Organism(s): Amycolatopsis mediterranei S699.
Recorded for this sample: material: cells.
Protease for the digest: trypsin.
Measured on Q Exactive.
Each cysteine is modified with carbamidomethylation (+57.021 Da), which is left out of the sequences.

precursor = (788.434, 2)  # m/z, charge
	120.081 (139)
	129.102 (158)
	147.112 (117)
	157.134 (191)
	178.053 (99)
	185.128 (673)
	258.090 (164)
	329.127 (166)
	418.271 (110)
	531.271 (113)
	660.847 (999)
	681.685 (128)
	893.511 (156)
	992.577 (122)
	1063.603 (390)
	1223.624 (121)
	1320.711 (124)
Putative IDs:
1) ALAPCAVQSFISLAK | 0.99
Mods: only the fixed ones
Monoisotopic mass: 1574.8490 Da
Explained intensity: 91%
Backbone bonds with an ion: 8 of 14
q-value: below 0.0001
Protein's organism: Amycolatopsis mediterranei
Precursor neutral mass: 1574.853 Da
Peak annotations:
120.081 → imm(F)
129.102 → y1-H2O
147.112 → y1
157.134 → a2
185.128 → b2
258.090 → int PC
329.127 → int APC
418.271 → y4
660.847 → y12 2+
893.511 → y8
992.577 → y9
1063.603 → y10
1223.624 → y11
1320.711 → y12